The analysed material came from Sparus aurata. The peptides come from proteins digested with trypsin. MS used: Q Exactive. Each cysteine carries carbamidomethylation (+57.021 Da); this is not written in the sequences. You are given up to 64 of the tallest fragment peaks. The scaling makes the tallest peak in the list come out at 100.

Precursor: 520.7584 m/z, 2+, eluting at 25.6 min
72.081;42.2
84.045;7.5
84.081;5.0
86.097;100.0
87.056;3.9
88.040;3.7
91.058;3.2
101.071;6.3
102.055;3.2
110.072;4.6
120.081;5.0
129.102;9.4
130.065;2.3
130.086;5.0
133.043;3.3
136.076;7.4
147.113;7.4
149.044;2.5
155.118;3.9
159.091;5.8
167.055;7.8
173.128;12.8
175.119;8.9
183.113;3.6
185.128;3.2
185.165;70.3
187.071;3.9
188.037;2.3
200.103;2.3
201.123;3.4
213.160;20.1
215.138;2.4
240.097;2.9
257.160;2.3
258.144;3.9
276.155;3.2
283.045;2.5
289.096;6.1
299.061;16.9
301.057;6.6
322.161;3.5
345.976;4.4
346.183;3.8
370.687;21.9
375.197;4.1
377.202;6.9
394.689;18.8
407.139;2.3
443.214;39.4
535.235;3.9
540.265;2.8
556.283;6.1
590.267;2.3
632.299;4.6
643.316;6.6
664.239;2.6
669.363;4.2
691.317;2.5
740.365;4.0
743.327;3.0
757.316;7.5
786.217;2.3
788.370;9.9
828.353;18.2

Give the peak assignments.
mz,ion
147.113,y1
276.155,y2
377.202,y3
540.265,y4
757.316,y6
828.353,y7
213.160,b2
129.102,y1-H2O
130.086,y1-NH3
258.144,y2-H2O
185.165,a2
185.128,int IA
289.096,int AGC
72.081,imm. V
84.045,imm. E-H2O
84.081,imm. K-NH3
86.097,imm. L/I
102.055,imm. E
133.043,imm. C(cam)
136.076,imm. Y

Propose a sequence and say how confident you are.
VIAGCYTEK
Reliability: 99%

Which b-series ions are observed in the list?
b2.

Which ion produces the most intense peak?
What appears at m/z 86.097 is imm. L/I, namely the immonium ion of leucine or isoleucine.

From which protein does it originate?
Dehydrogenase/reductase (SDR family) member 9 (DHRS9, A0A671TML1), residues 56 to 64.

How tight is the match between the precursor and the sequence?
Error in ppm: +1.4 (calculated m/z 520.7577).